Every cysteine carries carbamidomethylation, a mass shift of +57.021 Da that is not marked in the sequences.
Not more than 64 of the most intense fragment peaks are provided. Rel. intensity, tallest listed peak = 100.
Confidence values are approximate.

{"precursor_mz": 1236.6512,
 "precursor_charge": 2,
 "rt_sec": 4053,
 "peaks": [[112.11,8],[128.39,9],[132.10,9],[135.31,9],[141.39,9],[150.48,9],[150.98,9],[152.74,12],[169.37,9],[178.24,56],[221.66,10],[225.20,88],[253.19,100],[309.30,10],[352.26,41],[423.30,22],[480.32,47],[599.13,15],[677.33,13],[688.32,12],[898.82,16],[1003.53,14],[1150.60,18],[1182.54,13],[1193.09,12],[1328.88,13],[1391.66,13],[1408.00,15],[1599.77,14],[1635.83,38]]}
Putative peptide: (+26.02)-IIVAGLEDPGPAYFIASEEEVVK 40%; else other 60%
Measured neutral mass: 2471.288 Da
Labelled peaks: a1 (112.11), a2 (225.20), b2 (253.19), b3 (352.26), b4 (423.30), b5 (480.32), y9 (1003.53), y10 (1150.60), y15 (1635.83)

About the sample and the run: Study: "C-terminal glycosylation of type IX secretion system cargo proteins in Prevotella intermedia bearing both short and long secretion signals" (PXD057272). Biological source: Prevotella intermedia ATCC 25611 = DSM 20706. enzyme=trypsin. The mass spectrometer was Orbitrap Fusion Lumos.